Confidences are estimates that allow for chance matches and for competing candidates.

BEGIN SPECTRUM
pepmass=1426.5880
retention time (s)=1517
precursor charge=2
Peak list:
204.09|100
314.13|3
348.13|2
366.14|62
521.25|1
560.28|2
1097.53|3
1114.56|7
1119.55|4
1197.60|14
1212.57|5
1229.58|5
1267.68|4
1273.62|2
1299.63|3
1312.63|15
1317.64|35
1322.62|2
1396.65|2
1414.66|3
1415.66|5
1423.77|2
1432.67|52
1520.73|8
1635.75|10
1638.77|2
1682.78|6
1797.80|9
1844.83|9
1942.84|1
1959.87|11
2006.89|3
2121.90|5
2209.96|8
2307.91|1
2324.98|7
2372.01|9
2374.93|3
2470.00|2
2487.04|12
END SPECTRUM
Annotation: y(4) 521.25, y(10) 1114.56, b(3) 314.13, y(10)-NH3 1097.53, oxonium HexNAc 204.09, oxonium HexHexNAc 366.14, Y0 1229.58, Y1 1432.67, Y2 1635.75, Y3 1797.80, Y4 1959.87, Y5 2121.90
ID: DPTPLAN(+1622.58)C(+57.02)SVR
Confidence: 90%
Not ruled out: none in contention
Precursor mass error: -2.5 ppm | Share of listed intensity explained: 61% | Residues whose order the peaks leave open: P2-T3, P4-N7, C8-R11

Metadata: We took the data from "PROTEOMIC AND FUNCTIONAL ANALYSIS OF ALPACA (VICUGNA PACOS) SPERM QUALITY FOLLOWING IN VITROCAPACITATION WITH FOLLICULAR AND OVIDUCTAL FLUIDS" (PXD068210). organism=Vicugna pacos. The sample: material: follicular fluid; time: preovulatory (7-9 mm follicles). The protease used was trypsin. Spectra were acquired by HCD fragmentation; the instrument was Q Exactive.